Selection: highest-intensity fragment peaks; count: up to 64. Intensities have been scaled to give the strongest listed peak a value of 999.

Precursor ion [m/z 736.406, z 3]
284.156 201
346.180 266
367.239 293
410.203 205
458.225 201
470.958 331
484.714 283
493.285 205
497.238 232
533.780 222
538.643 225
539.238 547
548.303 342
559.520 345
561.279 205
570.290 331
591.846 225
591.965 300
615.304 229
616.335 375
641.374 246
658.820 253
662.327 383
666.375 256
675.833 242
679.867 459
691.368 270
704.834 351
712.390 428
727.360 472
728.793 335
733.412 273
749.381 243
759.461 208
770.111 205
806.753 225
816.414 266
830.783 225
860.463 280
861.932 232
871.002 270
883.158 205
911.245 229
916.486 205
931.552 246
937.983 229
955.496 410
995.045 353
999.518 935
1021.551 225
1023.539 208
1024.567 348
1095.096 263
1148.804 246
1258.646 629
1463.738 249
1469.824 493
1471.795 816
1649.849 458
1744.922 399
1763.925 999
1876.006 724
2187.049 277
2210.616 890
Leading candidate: AFIILSVLTSYPILHFC(cam)GR 90%
Formula: C105H163N25O25S | Intensity explained: 19% | Cleavages seen: 7 of 18 | Source protein: Sodium-coupled neutral amino acid transporter 7 (Slc38a7, Q8BWH0) | Position in protein: 327-345 | Neutral mass: 2206.196 Da | Order not shown by the fragments: A1-F2, S6-V7, T9-Y11, P12-H15, F16-R19
Identified fragments:
y8 999.518
y16 1876.006
y4 539.238
y14 1649.849
y15-H2O 1744.922
y17++ 995.045
y14-H2O++ 816.414
y12 1463.738
y11++ 675.833

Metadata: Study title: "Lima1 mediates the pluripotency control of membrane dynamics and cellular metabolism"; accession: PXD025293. Sample origin: Mus musculus. Sample conditions: treatment: proximity-dependent biotinylation of Lima1 interactors; extract: anti-biotin antibody enrichment of biotinylated peptides. Digested with trypsin. These spectra were measured on timsTOF Pro. Peaks come from MaxQuant's processed lists, in which most multiply charged fragments are given as 1+.